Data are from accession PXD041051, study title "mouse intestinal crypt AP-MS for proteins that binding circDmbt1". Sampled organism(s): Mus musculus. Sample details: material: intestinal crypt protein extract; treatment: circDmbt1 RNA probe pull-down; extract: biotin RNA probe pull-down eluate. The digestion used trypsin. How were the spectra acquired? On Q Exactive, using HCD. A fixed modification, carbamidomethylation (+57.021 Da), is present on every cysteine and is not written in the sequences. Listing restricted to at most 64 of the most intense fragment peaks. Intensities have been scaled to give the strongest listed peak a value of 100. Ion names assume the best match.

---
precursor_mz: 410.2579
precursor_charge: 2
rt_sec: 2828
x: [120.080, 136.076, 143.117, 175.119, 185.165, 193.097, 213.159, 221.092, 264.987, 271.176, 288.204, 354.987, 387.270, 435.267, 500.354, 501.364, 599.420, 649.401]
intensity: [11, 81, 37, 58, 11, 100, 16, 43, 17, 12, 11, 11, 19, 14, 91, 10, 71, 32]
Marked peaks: 136.076: imm(Y); 175.119: y1; 185.165: VL-CO internal; 193.097: a2; 213.159: VL internal; 221.092: b2; 271.176: y2-NH3; 288.204: y2; 387.270: y3; 500.354: y4; 599.420: y5
Suggested sequence: GYVLVLR 0.99
Elemental formula: C39H66N10O9 | Theoretical neutral mass: 818.5014 Da | Precursor error: -0.2 ppm | Explained intensity: 80% | Cleavages seen: 5 of 6 | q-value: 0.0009 | Source protein: Diamine oxidase [copper-containing] (Aoc1, Q8JZQ5) | Species: Mus musculus